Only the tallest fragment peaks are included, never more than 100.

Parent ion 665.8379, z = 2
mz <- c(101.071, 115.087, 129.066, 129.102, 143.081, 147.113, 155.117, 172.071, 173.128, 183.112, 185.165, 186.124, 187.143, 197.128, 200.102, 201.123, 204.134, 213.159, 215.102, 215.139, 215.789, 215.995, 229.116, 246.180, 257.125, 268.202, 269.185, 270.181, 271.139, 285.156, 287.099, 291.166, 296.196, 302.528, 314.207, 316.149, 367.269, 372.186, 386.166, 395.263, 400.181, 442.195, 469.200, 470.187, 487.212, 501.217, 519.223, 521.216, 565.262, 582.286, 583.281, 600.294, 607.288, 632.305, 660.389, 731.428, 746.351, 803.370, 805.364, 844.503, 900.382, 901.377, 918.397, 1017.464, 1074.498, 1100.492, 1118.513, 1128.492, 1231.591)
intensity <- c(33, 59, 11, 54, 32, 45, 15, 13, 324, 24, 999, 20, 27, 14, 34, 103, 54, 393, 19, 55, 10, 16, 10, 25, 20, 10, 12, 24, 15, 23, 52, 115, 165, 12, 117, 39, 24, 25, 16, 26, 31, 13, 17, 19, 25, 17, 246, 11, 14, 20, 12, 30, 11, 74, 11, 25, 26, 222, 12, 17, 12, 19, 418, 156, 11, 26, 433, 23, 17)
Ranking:
#1 VITVDGNIC(nem)SGK - 0.99
Modified residues: N-ethylmaleimide on C9
Chemical formula: C56H95N15O20S
Calculated mass: 1329.6599 Da
Precursor error: +1.0 ppm
Matched intensity: 87%
Precursor neutral mass: 1329.661 Da
Residues whose order the peaks leave open: none
Ion assignments: 185.165 [a2+], 1118.513 [y10+], 918.397 [y8+], 213.159 [b2+], 173.128 [int(TV-CO)], 519.223 [y4+], 803.370 [y7+], 296.196 [b3-H2O+], 1017.464 [y9+], 314.207 [b3+], 291.166 [y3+], 201.123 [int(TV)], 632.305 [y5+], 215.139 [int(IT)], 129.102 [y1-H2O+], 204.134 [y2+], 287.099 [int(DGN)], 147.113 [y1+], 316.149 [int(TVD)], 400.181 [int(DGNI)], 187.143 [int(IT-CO)], 1100.492 [y10-H2O+], 746.351 [y6+], 395.263 [b4-H2O+], 183.112 [int(TV-H2O)], 285.156 [int(GNI)], 186.124 [y2-H2O+], 215.102 [int(VD)], 901.377 [y8-NH3+], 1231.591 [y11+], 386.166 [int(VDGN)], 197.128 [int(IT-H2O)], 172.071 [int(GN)], 900.382 [y8-H2O+]
Looks chimeric with: AAGAQIQGTKEVLASDLVVK/3 at m/z 666.71, with 143.081 [b2+], 200.102 [b3+], 246.180 [y2+], 271.139 [b4+], 660.389 [y6+], 731.428 [y7+]

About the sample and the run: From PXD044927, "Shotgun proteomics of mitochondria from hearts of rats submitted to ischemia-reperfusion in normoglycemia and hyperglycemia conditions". The sample originates from Rattus norvegicus. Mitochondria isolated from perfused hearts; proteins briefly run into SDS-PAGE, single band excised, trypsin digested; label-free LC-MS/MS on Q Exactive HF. Conditions of this sample: material: cardiac mitochondria; treatment: ex vivo ischemia-reperfusion; medium: hyperglycemic Krebs-Henseleit buffer. Protease used: trypsin. The instrument used was Q Exactive HF.